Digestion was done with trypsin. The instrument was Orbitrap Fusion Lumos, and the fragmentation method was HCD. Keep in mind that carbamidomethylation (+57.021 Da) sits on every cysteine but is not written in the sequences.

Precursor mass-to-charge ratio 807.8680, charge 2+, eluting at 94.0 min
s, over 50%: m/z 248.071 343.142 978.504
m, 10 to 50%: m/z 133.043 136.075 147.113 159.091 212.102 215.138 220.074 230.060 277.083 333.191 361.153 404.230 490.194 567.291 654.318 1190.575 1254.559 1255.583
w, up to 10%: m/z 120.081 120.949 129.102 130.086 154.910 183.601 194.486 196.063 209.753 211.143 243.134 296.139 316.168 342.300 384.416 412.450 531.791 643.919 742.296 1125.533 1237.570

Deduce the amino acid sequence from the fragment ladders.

Precursor m/z 807.8680 at 2+ works out to 1613.721 Da neutral mass.

y ladder from the C-terminus, baseline water + proton = 19.018:
y1 147.113: +128.095 = K
y2 333.191: +186.078 = W
y3 404.230: +71.039 = A
y4 567.291: +163.061 = Y
y5 654.318: +87.027 = S
y 978.504: +324.186 = a stretch of undetermined residues
y 1125.533: +147.029 = M(+15.99)
y 1254.559: +129.026 = E
Gap between the last y ion and the whole peptide (MH+): 360.17 = a stretch of undetermined residues

The b series is read from the N-terminus and starts from a proton (1.007):
b2 248.071: +247.064 = maybe C(+57.02) + S; order not shown
b3 361.153: +113.082 = L/I
b4 490.194: +129.041 = E

These singly charged ions give only part of the sequence: (247.064 Da)LEM(ox)(324.186 Da)SYAWK. Mass does not tell L from I, so L stands for either.

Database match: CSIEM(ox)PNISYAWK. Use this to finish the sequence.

- C(cam)S: calculated 247.063, observed 247.064
- PNI: calculated 324.180, observed 324.186
Whole peptide: calculated 1613.722 Da, measured 1613.721.

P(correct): 99%
Identified fragments: [(978.504, "y8"), (343.142, "b3-H2O"), (248.071, "b2"), (230.060, "b2-H2O"), (361.153, "b3"), (159.091, "imm. W"), (277.083, "EM(ox) internal"), (404.230, "y3"), (220.074, "a2"), (490.194, "b4"), (654.318, "y5"), (133.043, "a1"), (147.113, "y1"), (136.075, "imm. Y"), (333.191, "y2"), (212.102, "PN internal"), (215.138, "IE-CO internal"), (1254.559, "y10"), (567.291, "y4"), (1190.575, "y10-CH4SO"), (1125.533, "y9"), (130.086, "y1-NH3"), (243.134, "IE internal"), (129.102, "y1-H2O"), (1237.570, "y10-NH3"), (316.168, "y2-NH3")]